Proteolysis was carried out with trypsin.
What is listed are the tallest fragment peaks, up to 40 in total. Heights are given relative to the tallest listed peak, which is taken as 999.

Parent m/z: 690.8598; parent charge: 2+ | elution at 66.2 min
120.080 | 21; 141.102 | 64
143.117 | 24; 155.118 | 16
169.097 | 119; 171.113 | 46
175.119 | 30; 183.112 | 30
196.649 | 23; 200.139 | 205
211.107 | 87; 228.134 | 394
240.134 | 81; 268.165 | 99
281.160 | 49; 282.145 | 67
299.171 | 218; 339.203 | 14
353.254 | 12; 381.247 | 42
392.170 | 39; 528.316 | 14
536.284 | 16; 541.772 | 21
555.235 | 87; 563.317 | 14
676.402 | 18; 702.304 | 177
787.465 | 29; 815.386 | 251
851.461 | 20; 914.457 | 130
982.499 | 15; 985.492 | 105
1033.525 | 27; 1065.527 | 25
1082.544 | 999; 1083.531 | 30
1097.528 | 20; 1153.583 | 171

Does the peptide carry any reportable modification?
Yes, the peptide bears carbamidomethylation on C11.

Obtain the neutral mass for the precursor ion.
1379.705 Da = 2 × (m/z − 1.00728).

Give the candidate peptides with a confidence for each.
NLAPAVLFYGC[Carbamidomethyl]R
ID confidence: almost certain, 99%

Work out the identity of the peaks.
imm(F) = 120.080; internal AP-CO = 141.102; internal AP = 169.097; y1 = 175.119; a2 = 200.139; b2-NH3 = 211.107; b2 = 228.134; internal APA = 240.134; internal PAV = 268.165; b3-H2O = 281.160; b3-NH3 = 282.145; b3 = 299.171; internal APAV = 339.203; internal PAVL = 381.247; y3 = 392.170; internal PAVLF = 528.316; y9++ = 541.772; y4 = 555.235; y5 = 702.304; y6 = 815.386; y7 = 914.457; y8 = 985.492; y9-NH3 = 1065.527; y9 = 1082.544; y10 = 1153.583
Likely co-fragmented peptide: VALDMTTLTIM[Oxidation]R, charge 2, m/z 690.87; its peaks: b2 = 171.113; y4 = 536.284; y7 = 851.461; y8 = 982.499; y9 = 1097.528